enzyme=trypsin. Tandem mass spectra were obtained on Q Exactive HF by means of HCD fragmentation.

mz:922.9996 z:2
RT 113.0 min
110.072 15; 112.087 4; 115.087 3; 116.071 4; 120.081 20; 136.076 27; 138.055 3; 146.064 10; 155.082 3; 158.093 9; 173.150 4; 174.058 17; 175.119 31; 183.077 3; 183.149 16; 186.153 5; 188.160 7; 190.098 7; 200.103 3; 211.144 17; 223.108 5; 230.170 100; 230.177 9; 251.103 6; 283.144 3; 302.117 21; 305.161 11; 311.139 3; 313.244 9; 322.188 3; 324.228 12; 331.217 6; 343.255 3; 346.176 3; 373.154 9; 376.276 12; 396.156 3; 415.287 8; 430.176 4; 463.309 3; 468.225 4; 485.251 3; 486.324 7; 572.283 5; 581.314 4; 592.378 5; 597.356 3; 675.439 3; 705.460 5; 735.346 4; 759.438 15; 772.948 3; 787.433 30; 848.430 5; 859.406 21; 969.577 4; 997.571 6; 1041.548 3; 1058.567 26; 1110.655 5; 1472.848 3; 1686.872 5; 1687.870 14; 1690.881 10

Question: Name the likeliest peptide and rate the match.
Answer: (ac)-MQAGK(tmt)PILYSYFR
ID confidence: very high
Other possibilities: none

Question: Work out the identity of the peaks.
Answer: 112.087 imm. R-NH3, 120.081 imm. F, 136.076 imm. Y, 146.064 a1, 158.093 y1-NH3, 174.058 b1, 175.119 y1, 183.149 PI-CO internal, 200.103 QA internal, 211.144 PI internal, 223.108 YS-CO internal, 230.170 whole tag, 251.103 YS internal, 283.144 YF-CO internal, 302.117 b2, 305.161 y2-NH3, 311.139 YF internal, 322.188 y2, 324.228 PIL internal, 373.154 b3, 415.287 GK(tmt) internal, 430.176 b4, 468.225 y3-NH3, 485.251 y3, 486.324 AGK(tmt) internal, 572.283 y4, 735.346 y5, 759.438 a5, 787.433 b5, 848.430 y6, 969.577 a7, 997.571 b7, 1041.548 y8-NH3, 1058.567 y8, 1110.655 b8, 1472.848 y10

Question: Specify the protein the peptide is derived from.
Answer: Maleylacetoacetate isomerase (GSTZ1, O43708), residues 1 to 13.

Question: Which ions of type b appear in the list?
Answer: b1, b2, b3, b4, b5, b7 and b8.